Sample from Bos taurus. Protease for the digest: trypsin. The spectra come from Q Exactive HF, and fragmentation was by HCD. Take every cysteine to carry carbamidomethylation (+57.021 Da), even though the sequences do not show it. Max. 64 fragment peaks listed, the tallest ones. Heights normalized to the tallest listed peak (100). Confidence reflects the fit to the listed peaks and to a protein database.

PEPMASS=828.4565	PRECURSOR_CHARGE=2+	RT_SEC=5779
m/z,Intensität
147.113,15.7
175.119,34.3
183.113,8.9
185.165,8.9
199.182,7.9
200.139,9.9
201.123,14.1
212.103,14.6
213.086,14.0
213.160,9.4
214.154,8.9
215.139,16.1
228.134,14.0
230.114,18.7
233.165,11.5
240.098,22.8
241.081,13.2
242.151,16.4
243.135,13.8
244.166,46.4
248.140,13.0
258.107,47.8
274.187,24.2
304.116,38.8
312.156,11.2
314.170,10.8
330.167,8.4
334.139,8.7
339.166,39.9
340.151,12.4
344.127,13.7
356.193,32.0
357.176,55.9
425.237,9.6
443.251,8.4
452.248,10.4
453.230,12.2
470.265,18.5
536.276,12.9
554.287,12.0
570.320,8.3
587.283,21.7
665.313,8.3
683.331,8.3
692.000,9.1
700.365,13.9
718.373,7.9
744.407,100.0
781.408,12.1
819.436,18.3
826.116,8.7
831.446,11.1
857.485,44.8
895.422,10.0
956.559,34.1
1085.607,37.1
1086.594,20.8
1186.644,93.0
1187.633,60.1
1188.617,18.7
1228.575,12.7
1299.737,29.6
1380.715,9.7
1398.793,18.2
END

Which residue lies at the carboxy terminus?
Arginine [R].

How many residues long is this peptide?
Residue count: 14.

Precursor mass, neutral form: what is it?
Multiplying (m/z − 1.00728) by 2 gives a neutral mass of 1654.898 Da.

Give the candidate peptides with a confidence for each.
{"QEVITEVIPMLEVR": "almost certain, 99%"}

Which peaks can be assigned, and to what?
175.119 (y1), 274.187 (y2), 744.407 (y6), 857.485 (y7), 956.559 (y8), 1085.607 (y9), 1186.644 (y10), 1299.737 (y11), 1398.793 (y12), 258.107 (b2), 357.176 (b3), 470.265 (b4), 240.098 (b2-H2O), 241.081 (b2-NH3), 339.166 (b3-H2O), 340.151 (b3-NH3), 452.248 (b4-H2O), 453.230 (b4-NH3), 554.287 (b5-NH3), 683.331 (b6-NH3), 781.408 (b7-H2O), 230.114 (a2), 819.436 (p-H2O++), 185.165 (VI-CO internal), 213.160 (VI internal), 215.139 (IT internal), 243.135 (LE internal), 312.156 (TEV-H2O internal), 330.167 (TEV internal), 443.251 (EVIT internal)

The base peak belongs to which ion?
The peak at m/z 744.407 is y6: the last 6 residues (PMLEVR), charge 1+.

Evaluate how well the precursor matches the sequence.
The theoretical value, m/z 828.4555, yields a relative error of +1.2 ppm.